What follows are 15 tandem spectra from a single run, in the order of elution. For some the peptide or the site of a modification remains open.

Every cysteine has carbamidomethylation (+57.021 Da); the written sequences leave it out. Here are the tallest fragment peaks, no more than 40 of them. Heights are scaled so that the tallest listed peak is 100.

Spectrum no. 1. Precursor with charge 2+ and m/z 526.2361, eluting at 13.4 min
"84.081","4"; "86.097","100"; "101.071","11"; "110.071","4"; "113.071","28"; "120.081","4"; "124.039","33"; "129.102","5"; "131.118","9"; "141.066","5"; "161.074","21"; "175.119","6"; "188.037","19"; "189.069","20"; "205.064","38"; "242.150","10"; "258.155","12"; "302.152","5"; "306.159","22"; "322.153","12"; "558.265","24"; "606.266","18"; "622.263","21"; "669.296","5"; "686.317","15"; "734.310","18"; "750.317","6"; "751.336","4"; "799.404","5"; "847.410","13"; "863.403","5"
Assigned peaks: 175.119 [y1]; 322.153 [y2]; 622.263 [y5]; 750.317 [y6]; 863.403 [y7]; 189.069 [b2]; 302.152 [b3]; 258.155 [y2-CH4SO]; 558.265 [y5-CH4SO]; 686.317 [y6-CH4SO]; 799.404 [y7-CH4SO]; 161.074 [a2]; 86.097 [Imm-L/I]; 101.071 [Imm-Q]
Best candidate: GMIQGQDM(+15.99)R
Probability: 0.90
Could also be: GM(+15.99)IQGQDMR (confidence 0.10)
Too few site-determining ions to place the modification firmly.
Modifications: oxidation on M8
Cleavages seen: 5 of 8
Protein: Elongation factor G (fusA, B8H414)

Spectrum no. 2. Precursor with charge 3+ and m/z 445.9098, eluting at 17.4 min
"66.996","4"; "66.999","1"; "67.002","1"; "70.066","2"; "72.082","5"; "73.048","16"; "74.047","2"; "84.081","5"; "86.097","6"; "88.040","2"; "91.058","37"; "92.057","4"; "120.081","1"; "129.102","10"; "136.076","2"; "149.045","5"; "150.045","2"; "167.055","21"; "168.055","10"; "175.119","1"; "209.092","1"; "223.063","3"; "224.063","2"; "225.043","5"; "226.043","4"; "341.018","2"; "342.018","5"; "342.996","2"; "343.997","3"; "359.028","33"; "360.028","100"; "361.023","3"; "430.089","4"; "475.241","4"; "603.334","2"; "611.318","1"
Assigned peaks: 175.119 [y1]; 475.241 [y4]; 603.334 [y5]; 72.082 [Imm-V]; 84.081 [Imm-K-NH3]; 136.076 [Imm-Y]
Best candidate: NKVEYVKGWGR
Probability: 0.90
Could also be: -
Modifications: none
Cleavages seen: 3 of 10
Protein: Dihydrolipoyl dehydrogenase (CCNA_00346, A0A0H3C3C8)

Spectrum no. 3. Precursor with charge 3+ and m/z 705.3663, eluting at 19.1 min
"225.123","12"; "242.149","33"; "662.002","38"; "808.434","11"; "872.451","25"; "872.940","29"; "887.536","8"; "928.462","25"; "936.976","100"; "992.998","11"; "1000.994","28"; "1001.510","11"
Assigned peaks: 887.536 [y8]; 872.451 [y16++]; 936.976 [y17++]; 1000.994 [y18++]; 242.149 [b2]; 928.462 [y17-NH3++]; 225.123 [b2-NH3]
Best candidate: IQEETNRPGSDGTALRELK
Probability: 0.60
Could also be: -

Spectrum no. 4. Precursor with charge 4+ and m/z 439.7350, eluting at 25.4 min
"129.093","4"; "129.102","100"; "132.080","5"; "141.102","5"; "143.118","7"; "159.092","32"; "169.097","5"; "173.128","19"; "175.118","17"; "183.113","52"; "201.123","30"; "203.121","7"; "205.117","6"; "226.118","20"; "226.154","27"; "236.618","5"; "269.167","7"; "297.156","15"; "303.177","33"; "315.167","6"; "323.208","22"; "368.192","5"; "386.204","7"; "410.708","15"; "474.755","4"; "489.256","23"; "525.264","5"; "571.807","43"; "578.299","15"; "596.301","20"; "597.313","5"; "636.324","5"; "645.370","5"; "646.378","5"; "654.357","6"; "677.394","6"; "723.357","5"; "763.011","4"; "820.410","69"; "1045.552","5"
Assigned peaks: 175.118 [y1]; 303.177 [y2]; 489.256 [y3]; 636.324 [y4]; 723.357 [y5]; 820.410 [y6]; 410.708 [y6++]; 474.755 [y7++]; 1045.552 [y8]; 571.807 [y9++]; 236.618 [y3-NH3++]; 525.264 [b5-H2O]; 596.301 [b6-H2O]; 201.123 [a2]; 141.102 [int. AP-CO]; 169.097 [int. AP]; 226.154 [int. PK]; 315.167 [int. ADK]; 323.208 [int. PPK]; 386.204 [int. ADKA]; 654.357 [int. PPKPSF]; 159.092 [Imm-W]
Best candidate: EVADKAPPKPSFWQR
Probability: 0.99
Could also be: -
Modifications: none
Cleavages seen: 9 of 14
Protein: Aldo-keto reductase family protein (CCNA_02590, A0A0H3C9H2)

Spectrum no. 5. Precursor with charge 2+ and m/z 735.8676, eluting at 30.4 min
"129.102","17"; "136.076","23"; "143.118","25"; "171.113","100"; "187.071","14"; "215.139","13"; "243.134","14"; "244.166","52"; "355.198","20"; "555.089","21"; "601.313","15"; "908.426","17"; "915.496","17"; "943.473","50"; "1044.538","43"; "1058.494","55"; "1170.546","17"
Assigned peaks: 244.166 [y2]; 601.313 [y5]; 943.473 [y9]; 1058.494 [y10]; 171.113 [b2]; 129.102 [y1-H2O]; 355.198 [y3-H2O]; 143.118 [a2]; 187.071 [int. AD]; 215.139 [int. LE-CO]; 243.134 [int. LE]
Best candidate: VALEDGADVEVEPK
Probability: 0.90
Could also be: -
Modifications: none
Cleavages seen: 5 of 13
Protein: Bifunctional glutamine synthetase adenylyltransferase/adenylyl-removing enzyme (glnE, Q9A4S7)

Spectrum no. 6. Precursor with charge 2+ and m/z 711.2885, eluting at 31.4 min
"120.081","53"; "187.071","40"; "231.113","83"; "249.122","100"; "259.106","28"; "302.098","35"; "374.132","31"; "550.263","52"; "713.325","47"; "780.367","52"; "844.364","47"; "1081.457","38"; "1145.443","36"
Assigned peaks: 550.263 [y4]; 713.325 [y5]; 844.364 [y6]; 1145.443 [y9]; 780.367 [y6-CH4SO]; 1081.457 [y9-CH4SO]; 259.106 [b2-H2O]; 374.132 [b3-H2O]; 249.122 [a2]; 187.071 [int. GE]; 302.098 [int. DGE]; 120.081 [Imm-F]
Best candidate: EFDGEMYVM(+15.99)ER
Probability: 0.90
Could also be: -
Modifications: oxidation on M9
Cleavages seen: 4 of 10
Protein: Succinyl-CoA:3-ketoacid-coenzyme A transferase subunit A (CCNA_00206, A0A0H3C5D7)

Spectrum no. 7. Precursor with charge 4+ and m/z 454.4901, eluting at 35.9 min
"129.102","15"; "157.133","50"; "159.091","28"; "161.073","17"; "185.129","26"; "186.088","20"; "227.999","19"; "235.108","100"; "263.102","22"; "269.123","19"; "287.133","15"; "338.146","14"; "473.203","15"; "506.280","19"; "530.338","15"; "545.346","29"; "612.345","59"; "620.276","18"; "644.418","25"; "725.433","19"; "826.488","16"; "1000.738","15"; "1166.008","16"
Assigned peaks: 612.345 [y5]; 725.433 [y6]; 826.488 [y7]; 506.280 [y9++]; 473.203 [b5]; 620.276 [b6]; 129.102 [y1-H2O]; 287.133 [a3]; 338.146 [int. AEH]
Best candidate: QADSAFALANTIAEHKK
Probability: 0.90
Could also be: -
Modifications: none
Cleavages seen: 6 of 16
Protein: O-succinylhomoserine sulfhydrylase (metZ, A0A0H3C9I9)

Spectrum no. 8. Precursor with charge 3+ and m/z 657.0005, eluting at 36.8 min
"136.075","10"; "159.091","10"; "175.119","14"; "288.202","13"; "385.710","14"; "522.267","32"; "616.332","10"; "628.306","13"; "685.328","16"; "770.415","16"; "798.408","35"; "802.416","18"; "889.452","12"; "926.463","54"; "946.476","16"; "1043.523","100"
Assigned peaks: 175.119 [y1]; 288.202 [y2]; 616.332 [y5]; 802.416 [y6]; 889.452 [y7]; 946.476 [y8]; 1043.523 [y9]; 522.267 [y9++]; 628.306 [b6]; 685.328 [b7]; 798.408 [b8]; 926.463 [b9]; 770.415 [a8]; 159.091 [Imm-W]
Best candidate: ASTRPDGLQPGSWQAELR
Probability: 0.99
Could also be: -
Modifications: none
Cleavages seen: 10 of 17
Protein: Zinc ribbon domain protein (CCNA_02211, A0A0H3CA43)

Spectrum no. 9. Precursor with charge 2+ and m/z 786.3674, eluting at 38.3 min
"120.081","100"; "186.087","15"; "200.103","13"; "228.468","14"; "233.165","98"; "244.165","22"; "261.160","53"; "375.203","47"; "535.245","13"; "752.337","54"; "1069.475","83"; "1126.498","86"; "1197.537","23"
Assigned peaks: 244.165 [y2]; 752.337 [y7]; 1069.475 [y10]; 535.245 [y10++]; 1126.498 [y11]; 1197.537 [y12]; 261.160 [b2]; 375.203 [b3]; 233.165 [a2]; 186.087 [int. NA]; 120.081 [Imm-F]
Best candidate: FLNAGPGYGGSCFPK
Probability: 0.90
Could also be: -
Modifications: only the fixed ones
Cleavages seen: 6 of 14

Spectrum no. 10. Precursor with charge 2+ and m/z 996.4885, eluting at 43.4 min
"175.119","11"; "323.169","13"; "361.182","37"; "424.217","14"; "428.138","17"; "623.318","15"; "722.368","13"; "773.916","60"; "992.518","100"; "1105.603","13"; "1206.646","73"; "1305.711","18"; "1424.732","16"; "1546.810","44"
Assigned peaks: 175.119 [y1]; 361.182 [y3]; 623.318 [y5]; 992.518 [y10]; 1105.603 [y11]; 1206.646 [y12]; 1305.711 [y13]; 1546.810 [y16]; 773.916 [y16++]; 428.138 [b5-H2O]
Best candidate: SDGDAPGSVTLGGGVVYVGER
Probability: 0.90
Could also be: -
Modifications: none
Cleavages seen: 8 of 20
Protein: TonB-dependent receptor (CCNA_01585, A0A0H3C7T0)

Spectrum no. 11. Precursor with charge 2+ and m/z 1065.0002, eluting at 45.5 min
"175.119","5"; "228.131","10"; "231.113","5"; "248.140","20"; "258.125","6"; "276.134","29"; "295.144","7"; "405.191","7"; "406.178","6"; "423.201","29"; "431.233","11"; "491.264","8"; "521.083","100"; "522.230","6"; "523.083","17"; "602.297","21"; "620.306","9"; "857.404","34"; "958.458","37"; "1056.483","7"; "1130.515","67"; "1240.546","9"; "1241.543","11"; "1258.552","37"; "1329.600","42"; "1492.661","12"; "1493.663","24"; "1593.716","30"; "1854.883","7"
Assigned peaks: 175.119 [y1]; 431.233 [y3]; 857.404 [y7]; 958.458 [y8]; 1130.515 [y10]; 1258.552 [y11]; 1329.600 [y12]; 1492.661 [y13]; 1593.716 [y14]; 276.134 [b2]; 423.201 [b3]; 1240.546 [y11-H2O]; 1241.543 [y11-NH3]; 258.125 [b2-H2O]; 405.191 [b3-H2O]; 406.178 [b3-NH3]; 620.306 [b5-NH3]; 248.140 [a2]; 1056.483 [precursor-NH3++]; 295.144 [int. FF]
Best candidate: QFFLTYAQGDTPEAEQQR
Probability: 0.99
Could also be: -
Modifications: none
Cleavages seen: 11 of 17
Protein: Phosphonates-binding protein (CCNA_00367, A0A0H3C4D8)

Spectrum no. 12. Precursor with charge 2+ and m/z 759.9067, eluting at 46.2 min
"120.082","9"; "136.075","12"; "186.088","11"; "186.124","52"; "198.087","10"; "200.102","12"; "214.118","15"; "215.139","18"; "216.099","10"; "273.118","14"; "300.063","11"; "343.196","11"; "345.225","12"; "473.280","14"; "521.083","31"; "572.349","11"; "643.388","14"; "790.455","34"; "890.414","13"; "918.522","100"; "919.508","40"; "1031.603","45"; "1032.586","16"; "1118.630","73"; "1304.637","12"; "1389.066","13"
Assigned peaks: 345.225 [y3]; 473.280 [y4]; 572.349 [y5]; 643.388 [y6]; 790.455 [y7]; 918.522 [y9]; 1031.603 [y10]; 1118.630 [y11]; 216.099 [b3]; 273.118 [b4]; 198.087 [b3-H2O]; 186.088 [int. GQ]; 120.082 [Imm-F]
Best candidate: GSAGQSLGAFAVQGLR
Probability: 0.99
Could also be: -
Modifications: none
Cleavages seen: 10 of 15
Protein: Glutamate synthase [NADPH] large chain (gltB, A0A0H3CDU5)

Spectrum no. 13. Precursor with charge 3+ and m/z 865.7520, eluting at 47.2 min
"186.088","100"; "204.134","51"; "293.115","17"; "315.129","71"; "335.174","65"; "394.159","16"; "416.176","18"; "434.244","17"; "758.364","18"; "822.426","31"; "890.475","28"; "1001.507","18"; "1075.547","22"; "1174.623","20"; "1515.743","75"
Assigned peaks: 204.134 [y2]; 335.174 [y3]; 434.244 [y4]; 890.475 [y9]; 1075.547 [y11]; 1174.623 [y12]; 1515.743 [y15]; 822.426 [y16++]; 186.088 [b2]; 315.129 [b3]; 416.176 [b4]; 1001.507 [y10-NH3]; 293.115 [int. YE]; 394.159 [int. ETY]
Best candidate: NAETYEIMKPEDVGQGATNLVMGK
Probability: 0.90
Could also be: -
Modifications: none
Cleavages seen: 11 of 23
Protein: 2-isopropylmalate synthase (leuA, B8H607)

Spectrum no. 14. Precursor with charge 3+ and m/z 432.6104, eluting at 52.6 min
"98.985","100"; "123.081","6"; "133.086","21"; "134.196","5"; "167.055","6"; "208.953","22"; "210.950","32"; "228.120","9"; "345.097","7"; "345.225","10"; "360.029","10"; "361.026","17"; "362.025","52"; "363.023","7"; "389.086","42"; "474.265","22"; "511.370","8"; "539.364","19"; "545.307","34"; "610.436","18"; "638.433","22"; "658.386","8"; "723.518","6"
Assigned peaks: 345.225 [y3]; 474.265 [y4]; 545.307 [y5]; 658.386 [y6]; 539.364 [b5]; 638.433 [b6]; 511.370 [a5]; 610.436 [a6]
Best candidate: VRLGLVLAEIGR
Probability: 0.90
Could also be: -
Modifications: none
Cleavages seen: 5 of 11
Protein: Trigger factor (tig, B8GX17)

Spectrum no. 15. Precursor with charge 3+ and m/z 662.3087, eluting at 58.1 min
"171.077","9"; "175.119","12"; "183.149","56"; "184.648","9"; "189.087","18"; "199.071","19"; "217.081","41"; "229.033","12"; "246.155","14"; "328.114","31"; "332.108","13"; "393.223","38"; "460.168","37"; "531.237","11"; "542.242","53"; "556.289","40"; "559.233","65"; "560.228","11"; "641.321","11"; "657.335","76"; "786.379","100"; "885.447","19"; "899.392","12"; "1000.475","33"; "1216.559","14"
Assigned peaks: 175.119 [y1]; 246.155 [y2]; 393.223 [y3]; 556.289 [y4]; 657.335 [y5]; 786.379 [y6]; 885.447 [y7]; 1000.475 [y8]; 1216.559 [y10]; 217.081 [b2]; 460.168 [b4]; 559.233 [b5]; 199.071 [b2-H2O]; 328.114 [b3-H2O]; 189.087 [a2]; 531.237 [a5]; 332.108 [int. SED]; 542.242 [int. PLSED]
Best candidate: DTENVPLSEDVETYFAR
Probability: 0.99
Could also be: -
Modifications: none
Cleavages seen: 12 of 16
Protein: site-specific DNA-methyltransferase (adenine-specific) (CCNA_00656, A0A0H3C6A9)

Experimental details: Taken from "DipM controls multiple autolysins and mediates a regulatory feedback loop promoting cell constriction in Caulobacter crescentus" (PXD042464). The sample was prepared from Caulobacter vibrioides. Experimental condition: strain: NA1000 derivative; material: cells; extract: anti-FLAG co-immunoprecipitation after formaldehyde crosslinking. Protease for the digest: trypsin. Tandem mass spectra were obtained on Q Exactive Plus by means of HCD fragmentation.